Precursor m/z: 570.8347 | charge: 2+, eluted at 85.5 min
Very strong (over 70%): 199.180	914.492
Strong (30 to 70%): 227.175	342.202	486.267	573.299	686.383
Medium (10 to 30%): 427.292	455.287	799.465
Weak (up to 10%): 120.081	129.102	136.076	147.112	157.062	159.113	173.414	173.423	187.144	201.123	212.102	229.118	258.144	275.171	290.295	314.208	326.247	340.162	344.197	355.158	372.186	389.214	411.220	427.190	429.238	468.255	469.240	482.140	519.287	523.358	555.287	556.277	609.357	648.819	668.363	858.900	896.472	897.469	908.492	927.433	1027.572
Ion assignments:
147.112 y1
275.171 y2
389.214 y3
486.267 y4
573.299 y5
686.383 y6
799.465 y7
914.492 y8
1027.572 y9
227.175 b2
342.202 b3
455.287 b4
129.102 y1-H2O
258.144 y2-NH3
372.186 y3-NH3
468.255 y4-H2O
469.240 y4-NH3
555.287 y5-H2O
556.277 y5-NH3
897.469 y8-NH3
199.180 a2
314.208 a3
427.292 a4
201.123 int(IS)
212.102 int(PN)
229.118 int(ID)
340.162 int(PNQ)
427.190 int(SPNQ)
Likeliest peptide: LIDIISPNQK
Match confidence: 0.99
Modified residues: none
Molecular formula: C51H89N13O16
Error: -0.2 ppm
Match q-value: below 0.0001
Protein's organism: [Clostridium] asparagiforme
Residues whose order the peaks leave open: none

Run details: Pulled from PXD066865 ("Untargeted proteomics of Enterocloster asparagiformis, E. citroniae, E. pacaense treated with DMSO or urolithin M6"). Study of urolithin metabolism by gut Enterocloster species. Cultures of E. asparagiformis, E. citroniae and E. pacaense were treated with urolithin M6 or DMSO vehicle, and untargeted proteomics was used to find proteins induced by the urolithin, leading to a 10-hydroxy urolithin dehydroxylase operon (uxd). Anaerobic cultures treated 4 h with 50 µM urolithin M6 or DMSO; cells pelleted, PBS-washed, sonicated in Tris/NaCl lysis buffer with protease inhibitors; soluble proteins analysed by untargeted LC-MS/MS on an Orbitrap Fusion. Sample details: material: cell lysate; treatment: vehicle (DMSO); time: 4 h. enzyme=trypsin. Instrument used: Orbitrap Fusion.